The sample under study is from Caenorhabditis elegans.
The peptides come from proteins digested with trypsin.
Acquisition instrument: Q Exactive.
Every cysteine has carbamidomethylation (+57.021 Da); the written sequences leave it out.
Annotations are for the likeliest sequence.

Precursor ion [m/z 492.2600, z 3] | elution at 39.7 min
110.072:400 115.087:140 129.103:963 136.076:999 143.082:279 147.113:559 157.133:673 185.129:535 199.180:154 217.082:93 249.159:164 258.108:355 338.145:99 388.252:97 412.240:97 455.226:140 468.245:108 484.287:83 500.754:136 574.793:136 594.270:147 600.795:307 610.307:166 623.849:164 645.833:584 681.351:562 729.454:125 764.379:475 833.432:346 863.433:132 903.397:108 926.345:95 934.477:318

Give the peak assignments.
147.113	y1 +K
388.252	y3 +IQ
833.432	y7
934.477	y8 +T
574.793	y10^2 +DV
610.307	y11^2 +A
645.833	y12^2 +A
681.351	y13^2 +A
185.129	b2 +LA
129.103	y1-H2O
157.133	a2
115.087	int AA-CO
143.082	int AA
217.082	int TD
258.108	int AAD

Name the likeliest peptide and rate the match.
LAAADVTDKSDIQK (confidence 0.90)

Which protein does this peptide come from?
Probable Hsp90 co-chaperone cdc37 (cdc-37, O02108), residues 69 to 82.

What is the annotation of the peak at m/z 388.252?
That's y3 at m/z 388.252, in other words the last 3 residues (IQK), charge 1+.

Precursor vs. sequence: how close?
Against the calculated m/z of 492.2631, the error is -6.3 ppm.